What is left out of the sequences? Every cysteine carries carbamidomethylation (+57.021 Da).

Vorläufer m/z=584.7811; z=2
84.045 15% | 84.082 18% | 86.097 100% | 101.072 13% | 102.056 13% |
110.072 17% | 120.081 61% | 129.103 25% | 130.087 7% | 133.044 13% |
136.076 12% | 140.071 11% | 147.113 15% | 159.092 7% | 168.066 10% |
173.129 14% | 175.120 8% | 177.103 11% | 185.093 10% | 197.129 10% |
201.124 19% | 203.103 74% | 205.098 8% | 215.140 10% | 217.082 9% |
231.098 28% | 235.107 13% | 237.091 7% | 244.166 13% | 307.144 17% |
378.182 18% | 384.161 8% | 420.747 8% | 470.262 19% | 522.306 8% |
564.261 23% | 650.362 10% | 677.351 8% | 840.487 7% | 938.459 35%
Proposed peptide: TEGGFIWACK - high
Formula: C53H77N13O15S
Calculated monoisotopic mass: 1167.5383 Da
From protein: Isocitrate dehydrogenase [NADP] (NEMVEDRAFT_v1g185113, A7S378)
Neutral mass: 1167.548 Da
Matched peaks:
84.045 15% [imm(E-H2O)] | 84.082 18% [imm(K-NH3)] | 86.097 100% [imm(L/I)] | 101.072 13% [unknown] | 102.056 13% [imm(E)] |
110.072 17% [unknown] | 120.081 61% [imm(F)] | 129.103 25% [y1-H2O] | 130.087 7% [y1-NH3] | 133.044 13% [imm(C(cam))] |
136.076 12% [unknown] | 140.071 11% [unknown] | 147.113 15% [y1] | 159.092 7% [imm(W)] | 168.066 10% [unknown] |
173.129 14% [unknown] | 175.120 8% [unknown] | 177.103 11% [int(GF-CO)] | 185.093 10% [unknown] | 197.129 10% [unknown] |
201.124 19% [unknown] | 203.103 74% [a2] | 205.098 8% [int(GF)] | 215.140 10% [unknown] | 217.082 9% [unknown] |
231.098 28% [b2] | 235.107 13% [unknown] | 237.091 7% [unknown] | 244.166 13% [unknown] | 307.144 17% [y2] |
378.182 18% [y3] | 384.161 8% [unknown] | 420.747 8% [unknown] | 470.262 19% [unknown] | 522.306 8% [unknown] |
564.261 23% [y4] | 650.362 10% [unknown] | 677.351 8% [y5] | 840.487 7% [unknown] | 938.459 35% [y8]

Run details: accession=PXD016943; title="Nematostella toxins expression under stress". The sample originates from Nematostella vectensis. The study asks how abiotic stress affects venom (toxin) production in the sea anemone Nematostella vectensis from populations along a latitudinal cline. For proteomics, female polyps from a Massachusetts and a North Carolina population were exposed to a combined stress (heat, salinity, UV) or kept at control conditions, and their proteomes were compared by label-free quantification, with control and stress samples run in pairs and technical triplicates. Recorded for this sample: material: whole polyps (3 females pooled); strain: North Carolina population; treatment: control (20 °C, normal conditions). Protease for the digest: trypsin. Fragmentation was carried out by HCD, with Q Exactive as the instrument.